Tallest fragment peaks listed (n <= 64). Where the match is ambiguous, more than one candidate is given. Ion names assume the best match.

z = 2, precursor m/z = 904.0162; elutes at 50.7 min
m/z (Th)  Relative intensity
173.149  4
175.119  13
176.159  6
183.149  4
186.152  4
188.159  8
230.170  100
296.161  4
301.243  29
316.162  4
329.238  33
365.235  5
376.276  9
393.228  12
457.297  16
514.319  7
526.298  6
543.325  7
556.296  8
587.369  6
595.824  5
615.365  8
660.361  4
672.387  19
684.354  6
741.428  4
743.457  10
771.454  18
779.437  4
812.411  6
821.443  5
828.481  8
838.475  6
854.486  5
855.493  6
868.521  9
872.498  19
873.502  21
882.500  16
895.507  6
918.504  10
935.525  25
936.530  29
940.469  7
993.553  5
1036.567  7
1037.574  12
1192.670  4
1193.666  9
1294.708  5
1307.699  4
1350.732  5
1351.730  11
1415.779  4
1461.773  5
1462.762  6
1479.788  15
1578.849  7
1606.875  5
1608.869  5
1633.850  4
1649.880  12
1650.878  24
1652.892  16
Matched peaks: 175.12 -> y1 +R | 543.33 -> y5 | 741.43 -> y7 +PT | 838.48 -> y8 +P | 935.53 -> y9 +P | 1036.57 -> y10 +T | 1192.67 -> y12 +GV | 1350.73 -> y14 +GT | 329.24 -> b1 +[TMT6plex]-V | 457.30 -> b2 +Q | 514.32 -> b3 +G | 615.37 -> b4 +T | 672.39 -> b5 +G | 771.45 -> b6 +V | 872.50 -> b7 +T | 316.16 -> y3-17 | 526.30 -> y5-17 | 821.44 -> y8-17 | 918.50 -> y9-17 | 1461.77 -> y15-17 | 854.49 -> b7-18 | 301.24 -> a1 | 587.37 -> a4 | 743.46 -> a6 | 895.51 -> prec-17(2+) | 296.16 -> int TPP | 230.17 -> intact tag | 873.50 -> b7 iso1 | 936.53 -> y9 iso1
Assignment: [TMT6plex]-VQGTGVTPPPTPLGTR - confident
Mods: a TMT 6/10/11-plex tag on the N-terminus
Calculated monoisotopic mass: 1806.0202 Da
Precursor error: -1.3 ppm
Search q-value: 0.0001
Taxon: Mus musculus
Neutral mass: 1806.018 Da
Stretches of unproven order: P10-T11, P12-T15

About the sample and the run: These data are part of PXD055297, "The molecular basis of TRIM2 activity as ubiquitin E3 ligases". Organisms in this study: Homo sapiens and Mus musculus. The study identifies ubiquitination substrates of the E3 ligase TRIM2 with ubiquitin-specific proximity labelling and TMT proteomics in transfected HEK293-T cells, maps TMEM106B ubiquitination sites and interactors, and profiles the full proteome of wild type versus TRIM2/TRIM3 double knockout mouse stem cell-derived neurons. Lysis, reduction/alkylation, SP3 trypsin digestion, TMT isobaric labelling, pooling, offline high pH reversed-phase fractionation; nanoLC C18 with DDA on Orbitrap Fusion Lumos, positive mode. Conditions of this sample: method: TMT isobaric labelling, high pH reversed-phase fractionation, nanoLC-MS/MS DDA; fraction: fraction 11. Digestion protease: trypsin. The peptide ions were fragmented by HCD.